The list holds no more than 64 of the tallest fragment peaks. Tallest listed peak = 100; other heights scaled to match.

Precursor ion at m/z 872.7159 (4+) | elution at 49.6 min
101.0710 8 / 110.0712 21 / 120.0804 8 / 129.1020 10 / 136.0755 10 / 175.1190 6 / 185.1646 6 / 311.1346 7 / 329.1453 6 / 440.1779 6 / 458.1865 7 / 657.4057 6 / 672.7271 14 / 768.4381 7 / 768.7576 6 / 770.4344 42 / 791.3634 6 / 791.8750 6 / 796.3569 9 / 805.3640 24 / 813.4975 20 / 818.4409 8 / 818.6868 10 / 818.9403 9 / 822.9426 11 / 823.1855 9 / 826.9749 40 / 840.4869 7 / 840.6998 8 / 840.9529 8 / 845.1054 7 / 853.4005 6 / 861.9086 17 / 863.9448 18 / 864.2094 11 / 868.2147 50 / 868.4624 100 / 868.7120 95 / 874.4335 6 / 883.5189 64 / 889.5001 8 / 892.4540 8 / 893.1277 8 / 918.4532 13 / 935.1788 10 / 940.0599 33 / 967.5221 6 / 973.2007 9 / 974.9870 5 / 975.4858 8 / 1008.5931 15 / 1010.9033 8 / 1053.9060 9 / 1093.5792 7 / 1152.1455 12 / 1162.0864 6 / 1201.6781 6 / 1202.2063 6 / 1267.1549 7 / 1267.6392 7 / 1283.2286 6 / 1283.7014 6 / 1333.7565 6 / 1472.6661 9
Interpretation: EAQELNHTYVGTEHLLLGLIRDGDGVAGQILR
Probability: 99%
Other candidates: n/a
PTMs: none
Formula: C152H247N45O49
Calculated monoisotopic mass: 3486.8219 Da
Error: +3.6 ppm
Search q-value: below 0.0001
Protein: ATPase AAA-2 domain protein (Amuc_0059, B2ULB6)
Residues: 94-125
Taxon: Akkermansia muciniphila
Measured neutral mass: 3486.834 Da
Order not shown by the fragments: E1-Q3, G11-E13, G18-D24, G25-V26, A27-L31
Assignments: 175.1190: y1+ | 657.4057: y6+ | 813.4975: y8+ | 770.4344: y15++ | 826.9749: y16++ | 883.5189: y17++ | 940.0599: y18++ | 1008.5931: y19++ | 672.7271: y19+++ | 1152.1455: y22++ | 768.4381: y22+++ | 1201.6781: y23++ | 1283.2286: y24++ | 1333.7565: y25++ | 889.5001: y25+++ | 935.1788: y26+++ | 973.2007: y27+++ | 1010.9033: y28+++ | 1053.9060: y29+++ | 329.1453: b3+ | 458.1865: b4+ | 1472.6661: b13+ | 805.3640: b14++ | 861.9086: b15++ | 918.4532: b16++ | 974.9870: b17++ | 892.4540: b24+++ | 967.5221: y10-H2O+ | 311.1346: b3-H2O+ | 440.1779: b4-H2O+ | 796.3569: b14-H2O++ | 853.4005: b15-NH3++ | 868.2147: precursor-H2O++++ | 868.4624: precursor-NH3++++ | 101.0710: immonium Q | 110.0712: immonium H | 136.0755: immonium Y | 868.7120: precursor-NH3++++ M+1 | 975.4858: b17++ M+1

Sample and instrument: The sample was taken from Akkermansia muciniphila ATCC BAA-835. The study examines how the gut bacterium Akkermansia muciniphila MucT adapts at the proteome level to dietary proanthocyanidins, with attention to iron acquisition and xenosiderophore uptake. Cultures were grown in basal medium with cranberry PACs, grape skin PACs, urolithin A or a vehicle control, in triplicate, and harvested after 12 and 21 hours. Conditions of this sample: strain: MucT (ATCC BAA-835); material: cells; medium: basal medium; treatment: vehicle control; time: 12 h. Protease used: trypsin. Data were collected with HCD fragmentation on Orbitrap Exploris 480.